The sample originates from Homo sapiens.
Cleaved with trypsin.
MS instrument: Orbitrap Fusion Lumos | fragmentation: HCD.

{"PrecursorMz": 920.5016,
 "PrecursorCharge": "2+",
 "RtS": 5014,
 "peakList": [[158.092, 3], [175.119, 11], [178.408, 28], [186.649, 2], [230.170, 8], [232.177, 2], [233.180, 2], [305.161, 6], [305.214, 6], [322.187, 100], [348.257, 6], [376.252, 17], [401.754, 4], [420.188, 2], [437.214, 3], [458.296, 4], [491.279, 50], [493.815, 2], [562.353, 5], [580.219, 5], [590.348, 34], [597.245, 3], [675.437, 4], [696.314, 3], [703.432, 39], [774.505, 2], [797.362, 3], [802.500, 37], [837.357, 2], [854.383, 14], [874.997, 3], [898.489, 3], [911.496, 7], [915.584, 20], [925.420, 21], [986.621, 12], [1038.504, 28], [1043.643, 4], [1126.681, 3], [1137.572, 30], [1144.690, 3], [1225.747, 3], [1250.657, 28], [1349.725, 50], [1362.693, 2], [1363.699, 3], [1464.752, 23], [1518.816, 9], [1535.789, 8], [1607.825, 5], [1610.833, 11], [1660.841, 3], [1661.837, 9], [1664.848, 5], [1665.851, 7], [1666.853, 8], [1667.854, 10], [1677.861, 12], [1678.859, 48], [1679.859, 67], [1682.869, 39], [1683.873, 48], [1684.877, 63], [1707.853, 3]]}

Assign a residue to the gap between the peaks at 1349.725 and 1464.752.
The gap amounts to 115.027; the matching residue is aspartate (D) at residue mass 115.027.

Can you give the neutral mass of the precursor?
Result 1838.989 Da; calc: (m/z − 1.00728) × 2.

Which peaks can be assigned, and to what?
{"158.092": "y1-NH3", "175.119": "y1", "305.161": "y2-NH3", "305.214": "tag ion", "322.187": "y2", "348.257": "a1", "376.252": "b1", "420.188": "y3-NH3", "437.214": "y3", "491.279": "b2", "562.353": "a3", "580.219": "y4-NH3", "590.348": "b3", "597.245": "y4", "675.437": "a4", "696.314": "y5", "703.432": "b4", "774.505": "a5", "797.362": "y6", "802.500": "b5", "837.357": "y7-NH3", "854.383": "y7", "911.496": "precursor-H2O 2+", "915.584": "b6", "925.420": "y8", "986.621": "b7", "1038.504": "y9", "1043.643": "b8", "1126.681": "b9-H2O", "1137.572": "y10", "1144.690": "b9", "1225.747": "b10-H2O", "1250.657": "y11", "1349.725": "y12", "1464.752": "y13", "1518.816": "b12"}

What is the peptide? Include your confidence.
{"[+304.2071]-ADVIVLAGTVC[+57.0215]DFR": 0.99}

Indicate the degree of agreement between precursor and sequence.
The m/z calculates to 920.5015, so the error is +0.1 ppm.